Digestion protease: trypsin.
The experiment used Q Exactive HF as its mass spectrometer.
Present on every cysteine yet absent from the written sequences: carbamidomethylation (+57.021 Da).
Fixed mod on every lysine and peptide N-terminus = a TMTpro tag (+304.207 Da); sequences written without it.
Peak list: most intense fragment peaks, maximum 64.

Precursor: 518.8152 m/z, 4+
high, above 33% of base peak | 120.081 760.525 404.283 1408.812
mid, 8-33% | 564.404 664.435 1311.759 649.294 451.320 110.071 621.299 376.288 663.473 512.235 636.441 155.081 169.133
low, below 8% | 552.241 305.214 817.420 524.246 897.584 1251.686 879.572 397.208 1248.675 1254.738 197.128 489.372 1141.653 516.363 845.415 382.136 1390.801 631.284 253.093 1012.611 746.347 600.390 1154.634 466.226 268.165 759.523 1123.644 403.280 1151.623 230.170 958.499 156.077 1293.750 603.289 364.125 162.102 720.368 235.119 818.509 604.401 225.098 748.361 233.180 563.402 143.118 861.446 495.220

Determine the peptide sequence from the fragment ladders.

The 4+ precursor at m/z 518.8152 corresponds to a neutral mass of 2071.232 Da.

y series (read from the C-terminus; start 19.018, water plus a proton):
y1 451.320: +432.302 = K(+304.21)
y2 564.404: +113.084 = L/I
y3 663.473: +99.069 = V
y4 760.525: +97.052 = P
y5 897.584: +137.059 = H
y6 1012.611: +115.027 = D
y7 1141.653: +129.042 = E
y8 1254.738: +113.085 = L/I
y9 1311.759: +57.021 = G
y10 1408.812: +97.053 = P
Remainder from the last y ion to MH+: 663.43 = a gap, left open

The b series is read from the N-terminus and starts from a proton (1.007):
b1 404.283: +403.276 = V with the terminal +304.21
b3 664.435: +260.152 = a gap (could be F + L/I, in either order)
b5 818.509: +154.074 = a gap (could be G + P, in either order)

So far the sequence reads V[260.152]PGLEDHPVLK, with masses in place of the unread parts. Leu and Ile weigh the same, so both are written L.

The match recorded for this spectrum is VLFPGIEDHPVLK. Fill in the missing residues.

Gap 260.152 -> LF (260.152)
Calculated mass 2071.233 Da; observed 2071.232 Da.

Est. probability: 99%
Fragment assignments:
451.320: y(1)
564.404: y(2)
663.473: y(3)
760.525: y(4)
897.584: y(5)
1012.611: y(6)
1141.653: y(7)
1254.738: y(8)
1311.759: y(9)
1408.812: y(10)
404.283: b(1)
664.435: b(3)
818.509: b(5)
1123.644: y(7)-H2O
1293.750: y(9)-H2O
1390.801: y(10)-H2O
376.288: a(1)
489.372: a(2)
636.441: a(3)
155.081: PG internal
169.133: PV-CO internal
197.128: PV internal
225.098: DH-CO internal
235.119: HP internal
253.093: DH internal
268.165: PGI internal
364.125: EDH-H2O internal
382.136: EDH internal
397.208: PGIE internal
495.220: IEDH internal
512.235: PGIED internal
649.294: PGIEDH internal
110.071: imm H
120.081: imm F
305.214: intact tag